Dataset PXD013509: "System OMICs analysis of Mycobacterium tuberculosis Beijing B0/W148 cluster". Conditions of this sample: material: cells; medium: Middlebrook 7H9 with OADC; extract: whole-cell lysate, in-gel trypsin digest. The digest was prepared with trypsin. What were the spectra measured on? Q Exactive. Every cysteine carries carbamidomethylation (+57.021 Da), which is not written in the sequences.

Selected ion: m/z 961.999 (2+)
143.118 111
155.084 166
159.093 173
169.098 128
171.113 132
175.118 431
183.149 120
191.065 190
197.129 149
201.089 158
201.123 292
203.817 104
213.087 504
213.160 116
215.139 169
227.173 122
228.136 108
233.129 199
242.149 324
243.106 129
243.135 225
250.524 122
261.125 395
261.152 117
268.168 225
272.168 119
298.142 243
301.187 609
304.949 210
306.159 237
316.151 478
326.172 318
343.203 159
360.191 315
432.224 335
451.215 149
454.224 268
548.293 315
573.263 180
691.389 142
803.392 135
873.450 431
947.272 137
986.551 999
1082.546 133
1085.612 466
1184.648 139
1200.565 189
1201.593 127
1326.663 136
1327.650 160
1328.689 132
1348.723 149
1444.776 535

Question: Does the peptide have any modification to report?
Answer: No, none to report.

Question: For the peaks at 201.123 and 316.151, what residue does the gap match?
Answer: With a residue mass of 115.027, aspartate (D) matches the gap of 115.028.

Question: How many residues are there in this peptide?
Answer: The peptide is 16 residues long.

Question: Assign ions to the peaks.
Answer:
| m/z | ion |
|---|---|
| 175.118 | y1 +R |
| 306.159 | y2 +M |
| 548.293 | y4 +LE |
| 986.551 | y8 |
| 1085.612 | y9 +V |
| 1184.648 | y10 +V |
| 1444.776 | y12 +PY |
| 201.123 | b2 +LS |
| 316.151 | b3 +D |
| 298.142 | b3-H2O |
| 360.191 | PYV internal |

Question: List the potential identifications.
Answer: LSDYPYVVPLIDLEMR
Estimated probability: 0.95

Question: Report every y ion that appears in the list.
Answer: y1, y2, y4, y8, y9, y10 and y12.

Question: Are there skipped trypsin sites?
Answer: Zero missed sites.

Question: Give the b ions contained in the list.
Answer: b2 and b3.